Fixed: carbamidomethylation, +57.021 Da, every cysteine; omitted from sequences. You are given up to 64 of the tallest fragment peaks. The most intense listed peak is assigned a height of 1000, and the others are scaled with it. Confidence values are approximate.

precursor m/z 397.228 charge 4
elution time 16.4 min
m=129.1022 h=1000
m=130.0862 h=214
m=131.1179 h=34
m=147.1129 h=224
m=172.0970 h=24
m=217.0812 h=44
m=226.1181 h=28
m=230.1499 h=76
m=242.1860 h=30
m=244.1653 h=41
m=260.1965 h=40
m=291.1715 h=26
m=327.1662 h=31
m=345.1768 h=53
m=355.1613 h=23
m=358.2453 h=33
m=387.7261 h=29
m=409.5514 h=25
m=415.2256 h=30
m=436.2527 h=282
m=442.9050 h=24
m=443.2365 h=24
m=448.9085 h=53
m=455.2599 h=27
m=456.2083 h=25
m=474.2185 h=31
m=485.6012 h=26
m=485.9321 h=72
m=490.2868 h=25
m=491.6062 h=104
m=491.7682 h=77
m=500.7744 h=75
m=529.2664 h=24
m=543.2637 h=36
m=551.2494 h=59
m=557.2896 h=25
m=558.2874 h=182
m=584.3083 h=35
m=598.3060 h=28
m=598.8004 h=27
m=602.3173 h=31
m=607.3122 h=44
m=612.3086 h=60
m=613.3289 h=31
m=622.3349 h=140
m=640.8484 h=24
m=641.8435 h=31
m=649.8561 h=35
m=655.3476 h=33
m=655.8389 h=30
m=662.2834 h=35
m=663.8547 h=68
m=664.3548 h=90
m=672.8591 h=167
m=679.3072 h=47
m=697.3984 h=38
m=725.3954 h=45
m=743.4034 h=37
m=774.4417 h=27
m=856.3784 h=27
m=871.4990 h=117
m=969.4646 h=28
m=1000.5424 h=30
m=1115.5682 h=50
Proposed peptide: LKTKDEPQRETLK
Match confidence: 0.99
Calculated monoisotopic mass: 1584.8835 Da
Matched intensity: 78%
Protein: CD9 antigen (CD9, P21926)
Location: 132-144
Measured neutral mass: 1584.883 Da
Explained peaks: 129.1022 -> y1-18, 436.2527 -> y7^2+, 147.1129 -> y1, 130.0862 -> y1-17, 558.2874 -> y9^2+, 672.8591 -> y11^2+, 622.3349 -> y10^2+, 871.4990 -> y7, 491.6062 -> y12^3+, 664.3548 -> b11^2+ 13C, 491.7682 -> y8-18^2+, 230.1499 -> int KT, 500.7744 -> y8^2+, 663.8547 -> b11^2+, 612.3086 -> int PQRET, 345.1768 -> int TKD, 448.9085 -> y11^3+, 1115.5682 -> y9, 725.3954 -> int PQRETL, 260.1965 -> y2, 358.2453 -> int KTK, 474.2185 -> int TKDE, 613.3289 -> b10^2+, 327.1662 -> int TKD-18, 415.2256 -> y10^3+, 242.1860 -> b2, 1000.5424 -> y8, 387.7261 -> y6^2+, 226.1181 -> int PQ, 774.4417 -> y6, 291.1715 -> y7^3+, 490.2868 -> y4, 443.2365 -> b11^3+ 13C, 442.9050 -> b11^3+, 355.1613 -> int EPQ

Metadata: The biological source of the sample is Homo sapiens. Digested with trypsin. Precursors were fragmented using HCD.